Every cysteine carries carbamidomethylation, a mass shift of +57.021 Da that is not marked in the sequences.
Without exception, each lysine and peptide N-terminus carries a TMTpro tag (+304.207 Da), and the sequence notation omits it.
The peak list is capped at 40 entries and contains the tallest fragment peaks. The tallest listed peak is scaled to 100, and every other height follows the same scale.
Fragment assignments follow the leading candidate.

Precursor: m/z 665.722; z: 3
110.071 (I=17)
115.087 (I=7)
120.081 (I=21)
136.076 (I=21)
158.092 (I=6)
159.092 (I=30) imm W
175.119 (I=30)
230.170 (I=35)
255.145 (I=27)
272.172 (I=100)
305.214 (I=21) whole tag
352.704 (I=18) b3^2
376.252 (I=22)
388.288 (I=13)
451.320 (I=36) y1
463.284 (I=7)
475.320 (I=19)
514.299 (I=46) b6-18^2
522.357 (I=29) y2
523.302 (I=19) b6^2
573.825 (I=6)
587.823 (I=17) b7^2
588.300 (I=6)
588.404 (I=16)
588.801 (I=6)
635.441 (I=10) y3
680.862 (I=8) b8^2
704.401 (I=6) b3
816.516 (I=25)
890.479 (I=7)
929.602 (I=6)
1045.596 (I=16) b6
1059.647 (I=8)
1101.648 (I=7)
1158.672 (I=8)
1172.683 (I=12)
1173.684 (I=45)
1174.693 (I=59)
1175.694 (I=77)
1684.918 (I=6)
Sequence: RQDLIDEWIAK
Assignment confidence: secure, 99%
PTMs: only the fixed ones | Share of listed intensity explained: 29% | Residues whose order the peaks leave open: R1-D3, L4-D6

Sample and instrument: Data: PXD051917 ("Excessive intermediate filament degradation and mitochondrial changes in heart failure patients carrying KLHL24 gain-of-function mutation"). The sample is from Homo sapiens. The digesting enzyme was trypsin. Run on Orbitrap Exploris 480, fragmented with HCD.